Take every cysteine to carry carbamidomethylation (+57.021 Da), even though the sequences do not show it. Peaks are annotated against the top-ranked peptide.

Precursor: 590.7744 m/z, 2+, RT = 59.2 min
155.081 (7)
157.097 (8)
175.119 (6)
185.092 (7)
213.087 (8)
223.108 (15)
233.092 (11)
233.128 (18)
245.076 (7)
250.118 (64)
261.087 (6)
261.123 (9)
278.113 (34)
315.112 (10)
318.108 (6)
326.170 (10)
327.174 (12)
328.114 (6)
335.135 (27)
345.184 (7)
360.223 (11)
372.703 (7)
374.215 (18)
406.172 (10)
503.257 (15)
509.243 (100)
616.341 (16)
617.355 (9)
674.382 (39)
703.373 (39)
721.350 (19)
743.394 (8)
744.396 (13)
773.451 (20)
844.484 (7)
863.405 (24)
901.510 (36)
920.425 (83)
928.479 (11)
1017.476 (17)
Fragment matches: 175.119 y1 +R | 374.215 y4 +GAA | 503.257 y5 +E | 616.341 y6 +L | 703.373 y7 +S | 863.405 y8 +C | 920.425 y9 +G | 1017.476 y10 +P | 509.243 y10++ | 261.123 b2 +YP | 233.128 a2 | 155.081 int. PG | 315.112 int. PGC
Peptide call: YPGCSLEGAAR - confident
Modifications: only the fixed ones
Theoretical neutral mass: 1179.5343 Da
Mass error: -0.0 ppm
Bonds covered: 8 of 10
Protein: Heterodisulfide reductase subunit B (hdrB, O66718)
Residues: 22-32
Protein's organism: Aquifex aeolicus
Peptide ends: one end was not made by the enzyme
Order not shown by the fragments: G8-A10

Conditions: The sample was obtained from Aquifex aeolicus. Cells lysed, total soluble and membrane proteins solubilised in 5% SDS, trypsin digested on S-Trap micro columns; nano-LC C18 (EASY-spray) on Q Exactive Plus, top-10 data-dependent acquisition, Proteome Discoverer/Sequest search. Conditions of this sample: strain: VF5; material: cells; medium: SME mineral medium with thiosulfate under H2/CO2; time: late exponential phase; extract: total protein extract (5% SDS), S-Trap digestion. Enzymatic digestion was performed using trypsin. The peptide ions were fragmented by HCD.